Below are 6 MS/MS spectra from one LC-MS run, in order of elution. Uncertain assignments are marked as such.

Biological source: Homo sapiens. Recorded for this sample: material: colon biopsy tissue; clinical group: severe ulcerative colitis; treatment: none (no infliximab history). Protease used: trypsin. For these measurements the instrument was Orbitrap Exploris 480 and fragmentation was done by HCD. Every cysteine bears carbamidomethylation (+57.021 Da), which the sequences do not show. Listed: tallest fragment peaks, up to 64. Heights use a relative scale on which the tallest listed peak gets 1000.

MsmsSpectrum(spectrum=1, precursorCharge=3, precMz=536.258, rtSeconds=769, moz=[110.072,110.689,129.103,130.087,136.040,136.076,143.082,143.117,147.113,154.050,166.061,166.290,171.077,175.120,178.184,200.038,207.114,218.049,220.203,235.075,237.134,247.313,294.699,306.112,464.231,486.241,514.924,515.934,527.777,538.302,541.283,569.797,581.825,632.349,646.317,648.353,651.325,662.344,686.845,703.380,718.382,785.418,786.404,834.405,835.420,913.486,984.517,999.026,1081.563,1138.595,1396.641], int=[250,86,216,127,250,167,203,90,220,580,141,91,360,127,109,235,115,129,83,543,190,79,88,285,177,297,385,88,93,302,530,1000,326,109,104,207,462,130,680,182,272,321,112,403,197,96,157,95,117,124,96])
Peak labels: 147.113 = y1 +K | 464.231 = y4 +STE | 648.353 = y6 +AI | 785.418 = y7 +H | 913.486 = y8 +Q | 984.517 = y9 +A | 1081.563 = y10 +P | 541.283 = y10²⁺ | 1138.595 = y11 +G | 569.797 = y11²⁺ | 651.325 = y12²⁺ +Y | 686.845 = y13²⁺ +A | 235.075 = b2 +SM(ox) | 306.112 = b3 +A | 129.103 = y1-H2O | 130.087 = y1-NH3 | 171.077 = b2-CH4SO | 1396.641 = b14-CH4SO | 514.924 = precursor-CH4SO³⁺ | 110.072 = Imm-H | 136.076 = Imm-Y
Match: SM(ox)AYGPAQHAISTEK (prob. 0.99)

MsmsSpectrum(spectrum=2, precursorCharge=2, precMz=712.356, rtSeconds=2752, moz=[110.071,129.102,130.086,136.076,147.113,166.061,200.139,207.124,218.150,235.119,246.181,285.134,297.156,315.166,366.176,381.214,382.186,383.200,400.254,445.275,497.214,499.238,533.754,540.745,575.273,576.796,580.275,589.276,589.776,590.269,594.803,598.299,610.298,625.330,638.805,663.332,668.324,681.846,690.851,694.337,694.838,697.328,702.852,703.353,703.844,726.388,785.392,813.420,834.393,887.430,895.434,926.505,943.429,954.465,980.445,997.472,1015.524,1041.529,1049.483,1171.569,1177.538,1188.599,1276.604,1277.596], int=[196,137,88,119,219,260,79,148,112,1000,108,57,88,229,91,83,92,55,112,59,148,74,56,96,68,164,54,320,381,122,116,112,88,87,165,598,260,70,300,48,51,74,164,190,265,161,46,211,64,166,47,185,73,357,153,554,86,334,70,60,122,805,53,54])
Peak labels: 147.113 = y1 +K | 218.150 = y2 +A | 381.214 = y3 +Y | 887.430 = y7 | 598.299 = y9²⁺ +HK(carb) | 366.176 = b3 +LDH | 1277.596 = b10 | 129.102 = y1-H2O | 130.086 = y1-NH3 | 200.139 = y2-H2O | 895.434 = b7-NH3 | 703.353 = precursor-H2O²⁺ | 703.844 = precursor-NH3²⁺ | 110.071 = Imm-H | 136.076 = Imm-Y
Match: LDHK(carb)FDLMYAK (prob. 0.60); or (carb)-LDHKFDLMYAK (prob. 0.10); or anything else (prob. 0.30)
These differ only in where the modification sits.

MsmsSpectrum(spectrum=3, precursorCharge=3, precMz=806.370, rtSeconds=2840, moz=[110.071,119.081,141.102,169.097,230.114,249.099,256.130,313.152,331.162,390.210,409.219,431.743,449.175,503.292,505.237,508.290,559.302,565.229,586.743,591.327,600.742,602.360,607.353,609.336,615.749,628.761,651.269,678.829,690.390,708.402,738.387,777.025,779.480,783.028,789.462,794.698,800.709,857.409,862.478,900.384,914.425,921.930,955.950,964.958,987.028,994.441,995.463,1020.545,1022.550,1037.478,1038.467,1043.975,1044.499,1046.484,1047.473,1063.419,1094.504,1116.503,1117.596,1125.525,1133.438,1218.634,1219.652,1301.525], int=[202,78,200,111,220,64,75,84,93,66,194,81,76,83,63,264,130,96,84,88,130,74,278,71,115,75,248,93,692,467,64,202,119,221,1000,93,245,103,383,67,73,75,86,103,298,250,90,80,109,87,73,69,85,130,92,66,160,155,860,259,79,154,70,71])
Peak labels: 505.237 = y4 | 857.409 = y15²⁺ | 914.425 = y16²⁺ +N | 994.441 = y17²⁺ +C | 1043.975 = y18²⁺ +V | 1094.504 = y19²⁺ +T | 230.114 = b2 +TQ | 331.162 = b3 +T | 313.152 = b3-H2O | 800.709 = precursor-NH3³⁺ | 110.071 = Imm-H
Match: TQTVCNFTDGALVQ(-nh3)HQEWDGK (prob. 0.15); or TQTVCNFTDGALVQHQ(-nh3)EWDGK (prob. 0.15); or TQTVCN(-nh3)FTDGALVQHQEWDGK (prob. 0.05); or anything else (prob. 0.65)
These differ only in where the modification sits.

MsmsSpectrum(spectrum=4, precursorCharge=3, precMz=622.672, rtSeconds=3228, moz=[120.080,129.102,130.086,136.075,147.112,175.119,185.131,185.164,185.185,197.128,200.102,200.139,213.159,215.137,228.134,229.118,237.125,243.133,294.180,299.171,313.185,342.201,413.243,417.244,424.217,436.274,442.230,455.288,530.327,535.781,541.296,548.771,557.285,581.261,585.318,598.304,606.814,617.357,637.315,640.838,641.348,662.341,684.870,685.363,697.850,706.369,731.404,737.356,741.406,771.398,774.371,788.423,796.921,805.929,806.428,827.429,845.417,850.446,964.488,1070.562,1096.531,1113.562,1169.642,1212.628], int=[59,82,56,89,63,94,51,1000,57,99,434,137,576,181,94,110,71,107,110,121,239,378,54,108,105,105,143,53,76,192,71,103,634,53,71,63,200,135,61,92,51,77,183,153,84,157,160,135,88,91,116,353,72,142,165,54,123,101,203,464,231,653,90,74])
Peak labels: 147.112 = y1 +K | 294.180 = y2 +F | 637.315 = y5 +VDE | 774.371 = y6 +H | 845.417 = y7 +A | 1113.562 = y9 +PK(carb) | 557.285 = y9²⁺ | 1212.628 = y10 +V | 606.814 = y10²⁺ | 706.369 = y12²⁺ +AQ | 827.429 = y14²⁺ +EI | 213.159 = b2 +LV | 342.201 = b3 +E | 455.288 = b4 +I | 129.102 = y1-H2O | 130.086 = y1-NH3 | 1096.531 = y9-NH3 | 548.771 = y9-NH3²⁺ | 598.304 = y10-NH3²⁺ | 662.341 = y11-NH3²⁺ | 697.850 = y12-NH3²⁺ | 185.164 = a2 | 197.128 = internal VP | 200.102 = internal AQ | 200.139 = internal QV-CO | 215.137 = internal EI-CO | 228.134 = internal QV | 229.118 = internal VE | 243.133 = internal EI | 299.171 = internal AQV | 313.185 = internal IAQ | 442.230 = internal EIAQ | 120.080 = Imm-F
Match: LVEIAQVPK(carb)AHVDEFK (prob. 0.90)

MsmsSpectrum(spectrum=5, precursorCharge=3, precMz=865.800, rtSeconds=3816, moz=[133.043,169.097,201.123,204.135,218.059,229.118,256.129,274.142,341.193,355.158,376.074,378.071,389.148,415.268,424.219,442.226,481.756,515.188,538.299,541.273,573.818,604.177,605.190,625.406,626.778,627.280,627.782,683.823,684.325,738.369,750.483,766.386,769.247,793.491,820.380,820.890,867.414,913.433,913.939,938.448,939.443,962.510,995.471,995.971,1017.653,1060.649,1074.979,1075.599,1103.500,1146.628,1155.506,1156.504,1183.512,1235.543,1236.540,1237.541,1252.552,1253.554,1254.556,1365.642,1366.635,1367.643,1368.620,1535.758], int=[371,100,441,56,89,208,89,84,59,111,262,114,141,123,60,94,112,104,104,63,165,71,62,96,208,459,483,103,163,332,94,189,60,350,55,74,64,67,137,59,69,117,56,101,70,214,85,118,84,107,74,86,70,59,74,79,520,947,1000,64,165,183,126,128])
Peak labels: 415.268 = y3 +PK(carb)K | 625.406 = y5 +PL | 793.491 = y7 +PA | 1060.649 = y10 +PAV | 341.193 = b3 +RSP | 541.273 = b5 +EA | 766.386 = b7 +PQ | 962.510 = b9 +PV | 481.756 = b9²⁺ | 1075.599 = b10 +I | 538.299 = b10²⁺ | 1146.628 = b11 +A | 573.818 = b11²⁺ | 1535.758 = b14 +MEE
Match: RSPEAPQPVIAMEEPAVPAPLPK(carb)K (prob. 0.30); or RSPEAPQPVIAMEEPAVPAPLPKK(carb) (prob. 0.10); or anything else (prob. 0.60)
These differ only in where the modification sits.

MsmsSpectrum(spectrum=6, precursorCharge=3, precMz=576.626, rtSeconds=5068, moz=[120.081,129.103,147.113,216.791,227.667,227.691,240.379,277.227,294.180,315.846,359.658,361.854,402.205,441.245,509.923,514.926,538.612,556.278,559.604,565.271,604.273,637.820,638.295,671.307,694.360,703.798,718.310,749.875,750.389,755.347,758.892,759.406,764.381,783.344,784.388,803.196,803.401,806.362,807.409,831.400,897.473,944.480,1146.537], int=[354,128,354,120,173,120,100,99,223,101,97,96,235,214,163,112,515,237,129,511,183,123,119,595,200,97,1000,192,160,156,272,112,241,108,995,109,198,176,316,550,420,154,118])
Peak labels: no assignments
Match: unknown